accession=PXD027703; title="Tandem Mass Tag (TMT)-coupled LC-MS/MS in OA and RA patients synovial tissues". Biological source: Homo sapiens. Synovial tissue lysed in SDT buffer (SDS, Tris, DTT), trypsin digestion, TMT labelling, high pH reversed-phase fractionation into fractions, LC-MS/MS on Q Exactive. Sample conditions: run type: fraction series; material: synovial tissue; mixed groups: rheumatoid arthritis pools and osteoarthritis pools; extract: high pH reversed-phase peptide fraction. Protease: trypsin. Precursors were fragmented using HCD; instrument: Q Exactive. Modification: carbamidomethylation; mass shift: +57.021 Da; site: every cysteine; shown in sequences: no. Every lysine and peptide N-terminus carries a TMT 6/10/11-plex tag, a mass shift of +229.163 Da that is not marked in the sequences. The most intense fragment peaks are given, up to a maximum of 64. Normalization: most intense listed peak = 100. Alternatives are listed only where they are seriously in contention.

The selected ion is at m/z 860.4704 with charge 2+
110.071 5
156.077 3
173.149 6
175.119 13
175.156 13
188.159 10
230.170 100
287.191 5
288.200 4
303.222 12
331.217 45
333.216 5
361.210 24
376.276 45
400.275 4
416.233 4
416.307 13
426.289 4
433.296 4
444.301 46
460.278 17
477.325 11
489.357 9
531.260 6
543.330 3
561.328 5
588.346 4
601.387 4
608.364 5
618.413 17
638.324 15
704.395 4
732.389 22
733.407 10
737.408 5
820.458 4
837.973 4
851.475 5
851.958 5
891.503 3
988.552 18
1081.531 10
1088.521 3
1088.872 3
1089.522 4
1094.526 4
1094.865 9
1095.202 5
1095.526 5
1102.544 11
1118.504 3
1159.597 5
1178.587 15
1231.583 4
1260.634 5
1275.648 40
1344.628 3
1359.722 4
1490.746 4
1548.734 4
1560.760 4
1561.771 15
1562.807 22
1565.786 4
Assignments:
* 230.170 = tag ion
* 333.216 = a1
* 361.210 = b1
* 376.276 = y1
* 460.278 = b2
* 489.357 = y2
* 561.328 = b3
* 601.387 = y3-NH3
* 618.413 = y3
* 704.395 = a5
* 732.389 = b5
* 820.458 = y5
* 851.475 = p-H2O^2+
* 851.958 = p-NH3^2+
* 891.503 = y6
* 988.552 = y7
* 1102.544 = b9
* 1159.597 = y9
* 1231.583 = b10
* 1359.722 = y11
Best match: MVTGNPASDEIK
Probability: 99%
PTMs: only the fixed ones
Molecular formula: C68[13C]8H128N16[15N]2O24S
Calculated mass: 1718.9279 Da
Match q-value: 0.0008
Protein match: von Willebrand factor (VWF, P04275)
Position in protein: 1606-1617
Protein's organism: Homo sapiens
Residues the ladder does not order: G4-N5, S8-D9